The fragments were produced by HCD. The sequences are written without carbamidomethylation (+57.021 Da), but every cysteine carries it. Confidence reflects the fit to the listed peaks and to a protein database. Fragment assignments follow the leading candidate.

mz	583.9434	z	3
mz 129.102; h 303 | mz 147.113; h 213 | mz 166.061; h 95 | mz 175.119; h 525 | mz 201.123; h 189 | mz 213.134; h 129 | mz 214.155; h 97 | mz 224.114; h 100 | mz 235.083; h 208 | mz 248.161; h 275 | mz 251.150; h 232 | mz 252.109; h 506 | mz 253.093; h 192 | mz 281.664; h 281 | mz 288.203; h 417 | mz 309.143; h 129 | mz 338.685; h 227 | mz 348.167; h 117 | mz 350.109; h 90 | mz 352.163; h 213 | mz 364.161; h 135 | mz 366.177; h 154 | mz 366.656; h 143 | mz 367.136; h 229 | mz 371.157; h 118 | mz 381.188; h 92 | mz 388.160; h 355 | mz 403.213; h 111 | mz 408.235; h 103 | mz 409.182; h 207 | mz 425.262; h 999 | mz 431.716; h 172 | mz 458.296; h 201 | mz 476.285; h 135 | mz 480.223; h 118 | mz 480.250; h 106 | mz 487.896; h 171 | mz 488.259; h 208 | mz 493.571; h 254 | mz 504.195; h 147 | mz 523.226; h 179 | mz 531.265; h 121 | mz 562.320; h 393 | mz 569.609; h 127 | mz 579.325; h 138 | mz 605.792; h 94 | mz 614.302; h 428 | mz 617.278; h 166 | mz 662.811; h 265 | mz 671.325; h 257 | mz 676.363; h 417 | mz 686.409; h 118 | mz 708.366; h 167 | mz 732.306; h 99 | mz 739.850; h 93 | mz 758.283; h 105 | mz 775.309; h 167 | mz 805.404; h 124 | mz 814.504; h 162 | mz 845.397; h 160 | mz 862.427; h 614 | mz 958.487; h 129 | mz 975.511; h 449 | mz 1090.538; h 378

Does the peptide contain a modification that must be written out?
Affirmative: carbamylation on the N-terminus.

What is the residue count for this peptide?
The peptide has 14 residues.

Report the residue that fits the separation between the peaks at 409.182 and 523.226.
Measured gap 114.044 versus residue mass 114.043: a match to asparagine (N).

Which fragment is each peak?
* 175.119 = y_1 +R
* 288.203 = y_2 +L
* 425.262 = y_3 +H
* 213.134 = y_3 2+
* 562.320 = y_4 +H
* 281.664 = y_4 2+
* 676.363 = y_5 +N
* 338.685 = y_5 2+
* 805.404 = y_6 +E
* 862.427 = y_7 +G
* 431.716 = y_7 2+
* 975.511 = y_8 +L
* 488.259 = y_8 2+
* 1090.538 = y_9 +D
* 614.302 = y_10 2+ +H
* 671.325 = y_11 2+ +N
* 739.850 = y_12 2+ +H
* 493.571 = y_12 3+
* 531.265 = y_13 3+ +L
* 409.182 = b_3 +[Carbamyl]-DLH
* 523.226 = b_4 +N
* 775.309 = b_6 +HD
* 388.160 = b_6 2+
* 408.235 = y_3-NH3
* 845.397 = y_7-NH3
* 958.487 = y_8-NH3
* 605.792 = y_10-NH3 2+
* 662.811 = y_11-NH3 2+
* 758.283 = b_6-NH3
* 381.188 = a_3
* 224.114 = internal HN-CO
* 251.150 = internal LH
* 252.109 = internal HN
* 253.093 = internal HD
* 366.177 = internal HDL
* 367.136 = internal NHD
* 480.223 = internal NHDL
* 504.195 = internal HNHD

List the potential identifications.
[Carbamyl]-DLHNHDLGENHHLR, probability 99%